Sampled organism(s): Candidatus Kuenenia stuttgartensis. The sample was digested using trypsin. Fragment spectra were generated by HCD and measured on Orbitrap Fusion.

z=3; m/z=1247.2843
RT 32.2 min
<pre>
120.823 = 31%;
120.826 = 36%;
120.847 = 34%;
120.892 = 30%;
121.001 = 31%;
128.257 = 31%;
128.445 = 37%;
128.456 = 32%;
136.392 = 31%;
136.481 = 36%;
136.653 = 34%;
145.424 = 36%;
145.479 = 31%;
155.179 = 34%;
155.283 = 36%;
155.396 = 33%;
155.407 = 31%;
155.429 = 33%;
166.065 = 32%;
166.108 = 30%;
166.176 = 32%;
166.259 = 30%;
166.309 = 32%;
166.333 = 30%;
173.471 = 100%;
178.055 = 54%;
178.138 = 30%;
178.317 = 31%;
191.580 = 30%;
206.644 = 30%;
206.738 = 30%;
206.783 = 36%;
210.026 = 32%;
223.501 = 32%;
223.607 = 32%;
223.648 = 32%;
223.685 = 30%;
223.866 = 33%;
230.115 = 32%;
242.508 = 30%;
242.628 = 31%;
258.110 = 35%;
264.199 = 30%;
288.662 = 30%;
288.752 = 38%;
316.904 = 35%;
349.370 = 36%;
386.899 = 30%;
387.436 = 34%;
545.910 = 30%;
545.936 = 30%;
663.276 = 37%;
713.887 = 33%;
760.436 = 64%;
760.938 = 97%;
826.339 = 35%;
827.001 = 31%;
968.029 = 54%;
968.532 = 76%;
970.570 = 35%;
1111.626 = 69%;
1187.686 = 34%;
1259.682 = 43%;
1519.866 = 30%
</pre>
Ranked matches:
1. (+57.02)-AEYANGYYSFPGDVTLPGFNPPTIPVGGAATGTRPK [40%]
Measured neutral mass: 3738.831 Da
Ion assignments: {"a(2)+": 230.115, "b(2)+": 258.110, "b(6)+": 663.276, "y(16)++": 760.436, "y(16)++ isotope": 760.938, "b(7)+": 826.339, "y(20)++": 968.029, "y(20)++ isotope": 968.532, "y(12)+": 1111.626, "y(16)+": 1519.866}